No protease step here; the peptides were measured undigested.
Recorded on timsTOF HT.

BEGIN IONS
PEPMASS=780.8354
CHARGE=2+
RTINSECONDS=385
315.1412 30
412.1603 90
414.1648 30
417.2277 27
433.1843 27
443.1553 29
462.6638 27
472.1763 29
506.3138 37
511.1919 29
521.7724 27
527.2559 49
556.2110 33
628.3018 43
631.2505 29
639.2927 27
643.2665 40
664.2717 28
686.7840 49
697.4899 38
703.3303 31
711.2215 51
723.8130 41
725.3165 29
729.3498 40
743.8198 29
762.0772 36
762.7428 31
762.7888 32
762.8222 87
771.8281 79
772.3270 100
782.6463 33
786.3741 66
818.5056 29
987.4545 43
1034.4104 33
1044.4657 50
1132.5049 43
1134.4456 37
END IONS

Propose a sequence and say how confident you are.
GGGGGGSSGGGSGTTGGHSGL
Confidence: 0.99

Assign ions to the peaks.
412.1603 is b7-H2O | 527.2559 is y6 | 556.2110 is b9-H2O | 628.3018 is y7 | 631.2505 is b10 | 643.2665 is b18++ | 686.7840 is b19++ | 723.8130 is y19++ | 729.3498 is y8 | 771.8281 is precursor-H2O++ | 772.3270 is precursor-NH3++ | 786.3741 is y9 | 987.4545 is y12 | 1034.4104 is b15 | 1044.4657 is y13

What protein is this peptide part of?
Zinc finger protein ZIC 2 (Zic2, Q62520), residues 501 to 521.

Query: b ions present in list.
b10, b15, b18 and b19.

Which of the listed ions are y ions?
y6, y7, y8, y9, y12, y13 and y19.